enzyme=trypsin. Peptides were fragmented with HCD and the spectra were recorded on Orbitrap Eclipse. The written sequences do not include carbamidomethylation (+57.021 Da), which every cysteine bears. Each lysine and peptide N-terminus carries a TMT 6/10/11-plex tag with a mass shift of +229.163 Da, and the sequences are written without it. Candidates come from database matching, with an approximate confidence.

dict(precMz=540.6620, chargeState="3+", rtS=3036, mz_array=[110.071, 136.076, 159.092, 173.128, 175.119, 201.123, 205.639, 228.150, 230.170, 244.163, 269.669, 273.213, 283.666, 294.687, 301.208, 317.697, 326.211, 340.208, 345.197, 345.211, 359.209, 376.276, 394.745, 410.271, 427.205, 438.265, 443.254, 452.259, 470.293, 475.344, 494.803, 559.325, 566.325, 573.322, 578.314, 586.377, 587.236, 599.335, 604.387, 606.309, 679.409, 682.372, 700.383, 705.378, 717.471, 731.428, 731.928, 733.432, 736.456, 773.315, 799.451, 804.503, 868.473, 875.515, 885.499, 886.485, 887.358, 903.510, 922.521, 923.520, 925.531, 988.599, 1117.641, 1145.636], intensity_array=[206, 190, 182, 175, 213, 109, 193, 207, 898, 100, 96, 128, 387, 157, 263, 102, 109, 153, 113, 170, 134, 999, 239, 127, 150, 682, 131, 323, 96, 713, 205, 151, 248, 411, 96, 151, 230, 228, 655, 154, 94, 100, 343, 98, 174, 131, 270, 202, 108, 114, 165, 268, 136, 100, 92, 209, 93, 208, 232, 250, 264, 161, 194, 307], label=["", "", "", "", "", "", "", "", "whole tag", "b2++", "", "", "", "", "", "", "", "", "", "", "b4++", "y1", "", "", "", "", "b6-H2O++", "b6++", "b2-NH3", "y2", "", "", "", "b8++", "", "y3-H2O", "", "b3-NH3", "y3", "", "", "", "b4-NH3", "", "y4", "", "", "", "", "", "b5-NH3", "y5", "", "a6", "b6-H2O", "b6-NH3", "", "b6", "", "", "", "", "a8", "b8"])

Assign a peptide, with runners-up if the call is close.
TRETVSIEVK - very strong, 99%
Another precursor seems to contribute: AHQLVM[+15.9949]EGYNWCHDR [z=4] - y1 175.119, y3 427.205, b2 438.265, b3 566.325, y4 587.236, b4 679.409, y5 773.315, y6 887.358